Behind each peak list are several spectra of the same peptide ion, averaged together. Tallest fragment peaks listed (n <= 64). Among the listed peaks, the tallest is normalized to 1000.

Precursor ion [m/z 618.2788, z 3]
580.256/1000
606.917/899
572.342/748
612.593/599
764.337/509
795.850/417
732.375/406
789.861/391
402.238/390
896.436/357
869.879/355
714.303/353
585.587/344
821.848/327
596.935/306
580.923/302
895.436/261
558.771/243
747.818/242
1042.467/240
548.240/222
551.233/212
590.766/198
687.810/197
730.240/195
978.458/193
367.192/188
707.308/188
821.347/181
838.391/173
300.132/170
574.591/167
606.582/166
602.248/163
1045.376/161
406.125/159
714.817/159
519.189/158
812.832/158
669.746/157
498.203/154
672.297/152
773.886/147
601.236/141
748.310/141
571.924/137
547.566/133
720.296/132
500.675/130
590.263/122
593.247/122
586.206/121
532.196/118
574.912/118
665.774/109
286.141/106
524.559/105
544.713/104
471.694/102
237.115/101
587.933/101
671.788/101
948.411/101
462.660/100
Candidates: {"NPNNAYHM(+15.99)YC(+57.02)GIVQR": 0.99}
Modifications: oxidation on M8 and carbamidomethylation on C10 | Molecular formula: C78H117N25O24S2 | Monoisotopic mass: 1851.8145 Da | Explained intensity: 44% | Bond coverage: 12 of 14 | Residues whose order the peaks leave open: V13-R15
Peak labels: 402.24: y3, 572.34: y5, 732.38: y6, 895.44: y7, 1042.47: y8, 590.26: y9²⁺, 671.79: y10²⁺, 707.31: y11²⁺, 764.34: y12²⁺, 821.35: y13²⁺, 869.88: y14²⁺, 580.26: y14³⁺, 669.75: b11²⁺, 286.14: y2-NH3, 978.46: y8-CH4SO, 812.83: y13-NH3²⁺, 596.94: precursor-CH4SO³⁺, 612.59: precursor-NH3³⁺, 519.19: int AYHM(+15.99), 672.30: y10²⁺ iso1, 821.85: y13²⁺ iso1

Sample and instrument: This one is from Zea mays. Peptides were fragmented with CID.